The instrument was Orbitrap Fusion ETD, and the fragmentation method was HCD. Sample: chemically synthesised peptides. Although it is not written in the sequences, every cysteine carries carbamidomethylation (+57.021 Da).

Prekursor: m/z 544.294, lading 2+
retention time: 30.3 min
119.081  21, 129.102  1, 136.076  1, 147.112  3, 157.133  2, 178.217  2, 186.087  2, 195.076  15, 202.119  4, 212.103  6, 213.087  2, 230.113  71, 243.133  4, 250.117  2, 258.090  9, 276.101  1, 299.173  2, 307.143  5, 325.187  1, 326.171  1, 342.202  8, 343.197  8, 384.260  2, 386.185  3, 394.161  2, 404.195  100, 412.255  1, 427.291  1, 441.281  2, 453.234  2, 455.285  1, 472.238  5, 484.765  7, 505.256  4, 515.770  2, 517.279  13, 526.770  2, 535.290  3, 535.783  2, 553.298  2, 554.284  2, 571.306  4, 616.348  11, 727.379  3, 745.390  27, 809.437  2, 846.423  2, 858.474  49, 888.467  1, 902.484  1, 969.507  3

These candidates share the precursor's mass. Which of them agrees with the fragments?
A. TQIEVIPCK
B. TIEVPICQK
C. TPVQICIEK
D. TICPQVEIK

A.

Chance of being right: 99%
Fragment annotation:
ion	m/z
y1	147.112
y2	307.143
y3	404.195
y4	517.279
y5	616.348
y6	745.390
y7	858.474
b2	230.113
b3	343.197
b4	472.238
b5	571.306
y1-H2O	129.102
y3-H2O	386.185
y6-H2O	727.379
y8-NH3	969.507
y8-H2O++	484.765
b2-H2O	212.103
b2-NH3	213.087
b3-H2O	325.187
b3-NH3	326.171
b5-H2O	553.298
b5-NH3	554.284
a2	202.119
prec-H2O++	535.290
prec-NH3++	535.783
internal IE	243.133
internal PC	258.090
internal IEV	342.202
internal IEVI	455.285